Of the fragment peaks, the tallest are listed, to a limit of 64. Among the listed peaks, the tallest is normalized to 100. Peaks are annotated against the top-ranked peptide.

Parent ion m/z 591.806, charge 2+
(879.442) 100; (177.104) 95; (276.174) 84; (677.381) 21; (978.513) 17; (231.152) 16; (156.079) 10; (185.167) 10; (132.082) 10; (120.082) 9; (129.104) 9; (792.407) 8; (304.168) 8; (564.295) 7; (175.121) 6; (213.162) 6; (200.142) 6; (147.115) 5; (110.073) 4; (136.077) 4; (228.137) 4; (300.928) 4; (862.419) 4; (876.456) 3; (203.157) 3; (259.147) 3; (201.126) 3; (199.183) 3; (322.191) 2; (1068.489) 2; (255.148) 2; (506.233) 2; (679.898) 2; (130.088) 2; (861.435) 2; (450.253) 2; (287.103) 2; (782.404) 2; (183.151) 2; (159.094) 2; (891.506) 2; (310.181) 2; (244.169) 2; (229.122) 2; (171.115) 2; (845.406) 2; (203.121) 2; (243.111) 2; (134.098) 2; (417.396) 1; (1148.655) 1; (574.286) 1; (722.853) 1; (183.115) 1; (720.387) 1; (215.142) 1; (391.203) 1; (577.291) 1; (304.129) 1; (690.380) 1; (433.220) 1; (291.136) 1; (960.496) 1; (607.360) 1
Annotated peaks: 120.082 is imm. F, 175.121 is y_1, 177.104 is a_1, 200.142 is int(LN-28), 201.126 is int(DL-28), 228.137 is int(LN), 229.122 is int(DL), 243.111 is int(NQ), 276.174 is a_2, 304.168 is b_2, 322.191 is y_2, 391.203 is b_3, 433.220 is y_3-17, 450.253 is y_3, 506.233 is b_4, 564.295 is y_4, 677.381 is y_5, 792.407 is y_6, 861.435 is y_7-18, 862.419 is y_7-17, 879.442 is y_7, 960.496 is y_8-18, 978.513 is y_8
Potential peptides:
1. (+57.02)-FVSDLNQFR - 85%
2. something else - 15%
Elemental formula: C53H79N15O16
Calculated monoisotopic mass: 1181.5829 Da
Intensity explained: 74%
Bonds covered: 8 of 8
From protein: 30S ribosomal protein S1 (rpsA, A0AB35G0T7)
Precursor neutral mass: 1181.597 Da
Order taken from the database: none

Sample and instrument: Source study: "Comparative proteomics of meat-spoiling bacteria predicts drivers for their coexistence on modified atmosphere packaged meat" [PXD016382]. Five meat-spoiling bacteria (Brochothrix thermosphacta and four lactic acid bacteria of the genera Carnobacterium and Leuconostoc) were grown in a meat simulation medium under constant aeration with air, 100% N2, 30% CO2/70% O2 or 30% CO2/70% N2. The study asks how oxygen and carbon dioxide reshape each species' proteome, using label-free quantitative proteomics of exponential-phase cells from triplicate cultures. Experimental condition: material: bacterial cells; medium: meat simulation medium; time: exponential growth phase. The enzyme used for digestion was trypsin. Data were collected with HCD fragmentation on Q Exactive HF-X.